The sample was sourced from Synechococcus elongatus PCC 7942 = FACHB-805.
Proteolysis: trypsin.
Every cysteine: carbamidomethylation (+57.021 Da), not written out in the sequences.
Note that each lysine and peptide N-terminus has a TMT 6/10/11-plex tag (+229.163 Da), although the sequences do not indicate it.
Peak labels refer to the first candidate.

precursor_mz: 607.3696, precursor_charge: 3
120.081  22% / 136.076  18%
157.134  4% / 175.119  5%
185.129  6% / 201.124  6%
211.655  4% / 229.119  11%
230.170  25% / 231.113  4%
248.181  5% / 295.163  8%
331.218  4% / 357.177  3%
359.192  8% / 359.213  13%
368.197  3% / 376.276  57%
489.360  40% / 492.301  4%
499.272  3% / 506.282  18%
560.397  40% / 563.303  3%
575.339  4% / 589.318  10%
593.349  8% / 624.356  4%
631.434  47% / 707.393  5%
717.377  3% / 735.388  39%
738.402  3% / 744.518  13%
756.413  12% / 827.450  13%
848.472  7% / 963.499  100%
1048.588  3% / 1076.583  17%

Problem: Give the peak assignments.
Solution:
376.276: y1
489.360: y2
560.397: y3
631.434: y4
744.518: y5
359.213: b1
506.282: b2
735.388: b4
848.472: b5
963.499: b6
1076.583: b7
589.318: b3-H2O
717.377: b4-H2O
331.218: a1
707.393: a4
1048.588: a7
157.134: int(IA-CO)
185.129: int(IA)
201.124: int(LD-CO)
229.119: int(LD)
357.177: int(QLD)
120.081: Imm-F
230.170: tag ion

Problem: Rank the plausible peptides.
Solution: EFTQLDIIAAIK
Confidence: 99%

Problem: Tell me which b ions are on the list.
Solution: b1, b2, b4, b5, b6 and b7.